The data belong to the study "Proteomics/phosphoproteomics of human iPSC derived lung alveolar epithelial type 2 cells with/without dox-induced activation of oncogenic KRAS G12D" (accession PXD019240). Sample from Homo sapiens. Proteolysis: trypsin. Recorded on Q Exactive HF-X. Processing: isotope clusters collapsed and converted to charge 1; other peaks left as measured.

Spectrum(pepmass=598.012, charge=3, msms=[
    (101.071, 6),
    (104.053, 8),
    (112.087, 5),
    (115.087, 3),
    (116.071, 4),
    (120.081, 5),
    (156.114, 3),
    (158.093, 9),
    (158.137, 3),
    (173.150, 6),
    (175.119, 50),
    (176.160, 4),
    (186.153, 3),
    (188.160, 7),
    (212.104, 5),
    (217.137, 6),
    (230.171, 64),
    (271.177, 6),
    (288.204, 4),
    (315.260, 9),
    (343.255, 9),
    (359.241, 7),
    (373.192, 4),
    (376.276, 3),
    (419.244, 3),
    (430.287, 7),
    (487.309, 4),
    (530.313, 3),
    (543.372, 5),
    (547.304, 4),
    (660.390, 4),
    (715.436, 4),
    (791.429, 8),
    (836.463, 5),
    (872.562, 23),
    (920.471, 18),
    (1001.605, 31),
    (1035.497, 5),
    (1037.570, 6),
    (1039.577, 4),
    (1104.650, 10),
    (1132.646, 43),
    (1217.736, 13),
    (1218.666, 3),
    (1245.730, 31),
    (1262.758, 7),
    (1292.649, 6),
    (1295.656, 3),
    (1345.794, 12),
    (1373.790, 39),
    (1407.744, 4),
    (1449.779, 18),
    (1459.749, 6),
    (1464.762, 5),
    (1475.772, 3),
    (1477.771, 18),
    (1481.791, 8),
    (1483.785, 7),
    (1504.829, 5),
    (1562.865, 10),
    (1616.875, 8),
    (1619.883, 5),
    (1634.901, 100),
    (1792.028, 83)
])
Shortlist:
* (tmt)-IGK(tmt)DEMLQMIR, probability 99%
Mods: a TMT 6/10/11-plex tag on the N-terminus and a TMT 6/10/11-plex tag on K3 | Formula: C72[13C]8H140N18[15N]2O21S2 | Matched intensity: 65% | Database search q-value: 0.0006 | Source protein: SWI/SNF-related matrix-associated actin-dependent regulator of chromatin subfamily A member 5 (SMARCA5, O60264) | Protein positions: 645-655 | Protein's organism: Homo sapiens | Precursor neutral mass: 1791.014 Da | Order taken from the database: G2-K3
Ions assigned: [(101.071, "imm. Q"), (104.053, "imm. M"), (112.087, "imm. R-17"), (158.093, "y1-17"), (175.119, "y1"), (230.171, "whole tag"), (271.177, "y2-17"), (288.204, "y2"), (315.260, "a1"), (343.255, "b1"), (373.192, "int. MLQ"), (419.244, "y3"), (530.313, "int. GK(tmt)D"), (547.304, "y4"), (660.390, "y5"), (791.429, "y6"), (872.562, "b4"), (920.471, "y7"), (1001.605, "b5"), (1035.497, "y8"), (1104.650, "a6"), (1132.646, "b6"), (1217.736, "a7"), (1245.730, "b7"), (1345.794, "a8"), (1373.790, "b8"), (1449.779, "y10"), (1504.829, "b9"), (1792.028, "precursor")]